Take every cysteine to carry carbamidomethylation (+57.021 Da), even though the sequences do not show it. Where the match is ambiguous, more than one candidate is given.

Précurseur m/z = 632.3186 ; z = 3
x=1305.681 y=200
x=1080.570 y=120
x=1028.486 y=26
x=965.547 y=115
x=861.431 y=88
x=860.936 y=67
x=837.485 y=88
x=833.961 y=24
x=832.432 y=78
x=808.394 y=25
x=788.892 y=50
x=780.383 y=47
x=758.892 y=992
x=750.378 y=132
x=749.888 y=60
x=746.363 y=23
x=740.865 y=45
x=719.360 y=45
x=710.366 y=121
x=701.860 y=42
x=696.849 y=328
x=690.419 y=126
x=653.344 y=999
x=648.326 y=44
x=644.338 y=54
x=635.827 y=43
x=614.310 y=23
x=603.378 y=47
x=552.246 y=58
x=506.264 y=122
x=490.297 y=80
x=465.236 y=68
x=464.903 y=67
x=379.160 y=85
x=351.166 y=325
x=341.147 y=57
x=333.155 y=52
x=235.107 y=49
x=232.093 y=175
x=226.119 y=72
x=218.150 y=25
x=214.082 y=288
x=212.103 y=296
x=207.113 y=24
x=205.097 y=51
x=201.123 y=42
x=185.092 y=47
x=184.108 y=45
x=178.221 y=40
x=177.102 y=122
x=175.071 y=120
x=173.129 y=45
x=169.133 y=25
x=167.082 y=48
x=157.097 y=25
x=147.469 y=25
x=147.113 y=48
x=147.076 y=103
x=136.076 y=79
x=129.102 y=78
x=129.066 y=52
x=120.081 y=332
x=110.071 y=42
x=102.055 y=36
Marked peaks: immonium F = 120.081, GA internal = 129.066, y1-H2O = 129.102, a2 = 147.076, y1 = 147.113, b2 = 175.071, GF-CO internal = 177.102, PN-CO internal = 184.108, y2-NH3 = 201.123, GF internal = 205.097, FS-CO internal = 207.113, PN internal = 212.103, b3-H2O = 214.082, y2 = 218.150, PQ internal = 226.119, b3 = 232.093, FS internal = 235.107, PQD internal = 341.147, a4 = 351.166, b4 = 379.160, y5 = 490.297, PNPQD internal = 552.246, y6 = 603.378, y13-H2O 2+ = 644.338, y13 2+ = 653.344, y7 = 690.419, y14 2+ = 710.366, y15-H2O 2+ = 749.888, y15-NH3 2+ = 750.378, y15 2+ = 758.892, y16 2+ = 832.432, y8 = 837.485, y17 2+ = 860.936, y17 2+ isotope = 861.431, y10 = 965.547, y11 = 1080.570, y13 = 1305.681
Sequences that fit:
* SSGFPNPQDGAFSLSGKAK, secure, 99%
PTMs: none
Monoisotopic mass: 1893.9221 Da
Matched intensity: 80%

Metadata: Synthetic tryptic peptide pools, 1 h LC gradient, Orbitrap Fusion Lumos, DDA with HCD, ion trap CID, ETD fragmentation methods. Experimental condition: run type: standard; material: synthetic tryptic peptide pool. Fragmentation used: HCD. Material: synthetic peptides.